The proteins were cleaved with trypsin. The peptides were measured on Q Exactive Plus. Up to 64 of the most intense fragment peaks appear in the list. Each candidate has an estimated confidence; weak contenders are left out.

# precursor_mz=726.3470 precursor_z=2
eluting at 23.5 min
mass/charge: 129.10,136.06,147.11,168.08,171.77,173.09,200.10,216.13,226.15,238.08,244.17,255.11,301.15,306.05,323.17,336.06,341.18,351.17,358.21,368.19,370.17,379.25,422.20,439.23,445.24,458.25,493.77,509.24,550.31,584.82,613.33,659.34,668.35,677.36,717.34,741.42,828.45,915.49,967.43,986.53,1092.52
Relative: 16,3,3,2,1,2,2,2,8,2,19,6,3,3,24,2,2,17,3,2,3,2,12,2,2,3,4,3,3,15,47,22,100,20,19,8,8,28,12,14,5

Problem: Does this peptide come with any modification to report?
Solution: Yes. The peptide carries the following: phosphorylation on S3.

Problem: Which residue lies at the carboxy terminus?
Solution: K = lysine.

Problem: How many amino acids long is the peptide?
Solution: 14 residues.

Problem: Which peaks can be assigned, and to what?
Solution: 129.10 [y1-H2O] | 147.11 [y1] | 168.08 [b2-H2O] | 216.13 [internal SK] | 226.15 [y2-H2O] | 244.17 [y2] | 255.11 [b3-H3PO4] | 336.06 [b3-NH3] | 341.18 [y3-NH3] | 358.21 [y3] | 368.19 [b4-H3PO4] | 370.17 [internal PASN] | 439.23 [b5-H3PO4] | 445.24 [y4] | 458.25 [y9++] | 493.77 [y10++] | 550.31 [y11++] | 584.82 [y12-H3PO4++] | 613.33 [y6] | 677.36 [prec-H3PO4++] | 717.34 [prec-H2O++] | 741.42 [y7] | 828.45 [y8] | 915.49 [y9] | 986.53 [y10]

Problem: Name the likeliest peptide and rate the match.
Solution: QGS(ph)LASSKPASNPK
Match confidence: 99%
Alternative assignments: none

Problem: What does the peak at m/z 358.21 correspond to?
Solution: Peak at m/z 358.21, assigned y3: the last 3 residues (NPK), charge 1+.

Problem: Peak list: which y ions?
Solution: y1, y2, y3, y4, y6, y7, y8, y9, y10 and y11.

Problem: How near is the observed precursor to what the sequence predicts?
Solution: Expected m/z 726.3481; deviation -1.6 ppm.

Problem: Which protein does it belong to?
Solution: A-kinase anchor protein 11 (AKAP11, Q9UKA4), residues 1609 to 1622.